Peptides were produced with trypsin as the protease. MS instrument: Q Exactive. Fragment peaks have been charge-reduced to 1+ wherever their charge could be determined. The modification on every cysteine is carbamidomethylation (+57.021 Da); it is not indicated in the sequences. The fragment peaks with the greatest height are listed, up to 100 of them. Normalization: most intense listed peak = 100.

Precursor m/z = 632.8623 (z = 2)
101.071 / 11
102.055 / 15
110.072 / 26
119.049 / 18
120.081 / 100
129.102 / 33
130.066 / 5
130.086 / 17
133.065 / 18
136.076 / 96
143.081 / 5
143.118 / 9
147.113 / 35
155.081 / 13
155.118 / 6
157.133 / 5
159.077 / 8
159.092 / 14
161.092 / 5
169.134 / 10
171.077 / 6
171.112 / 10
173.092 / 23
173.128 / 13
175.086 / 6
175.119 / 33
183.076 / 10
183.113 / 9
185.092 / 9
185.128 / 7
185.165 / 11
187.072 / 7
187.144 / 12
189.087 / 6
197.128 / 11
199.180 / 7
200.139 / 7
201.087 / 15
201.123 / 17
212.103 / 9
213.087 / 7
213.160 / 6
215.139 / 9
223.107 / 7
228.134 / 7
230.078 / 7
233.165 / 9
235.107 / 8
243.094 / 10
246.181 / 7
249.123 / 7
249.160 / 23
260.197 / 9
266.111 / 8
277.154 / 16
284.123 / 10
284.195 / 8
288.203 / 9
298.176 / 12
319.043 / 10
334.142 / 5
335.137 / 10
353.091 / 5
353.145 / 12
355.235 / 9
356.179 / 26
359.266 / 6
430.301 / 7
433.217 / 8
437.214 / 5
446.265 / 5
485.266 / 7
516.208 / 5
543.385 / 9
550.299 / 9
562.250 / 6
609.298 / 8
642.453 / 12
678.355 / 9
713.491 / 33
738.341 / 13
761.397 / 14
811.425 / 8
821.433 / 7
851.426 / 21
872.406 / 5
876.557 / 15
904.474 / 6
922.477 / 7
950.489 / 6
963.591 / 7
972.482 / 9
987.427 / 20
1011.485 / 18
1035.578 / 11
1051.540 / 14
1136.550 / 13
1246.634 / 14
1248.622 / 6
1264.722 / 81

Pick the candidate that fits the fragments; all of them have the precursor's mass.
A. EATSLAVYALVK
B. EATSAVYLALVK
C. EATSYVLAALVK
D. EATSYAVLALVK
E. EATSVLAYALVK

The answer is D, EATSYAVLALVK.

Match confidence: 0.99
Peaks accounted for: 102.06: a1 | 129.10: y1-18 | 130.09: y1-17 | 136.08: immonium Y | 147.11: y1 | 173.09: a2 | 183.08: b2-18 | 201.09: b2 | 246.18: y2 | 284.12: b3-18 | 284.20: int AVL | 355.24: int AVLA | 359.27: y3 | 430.30: y4 | 543.39: y5 | 642.45: y6 | 713.49: y7 | 876.56: y8 | 963.59: y9 | 1264.72: parent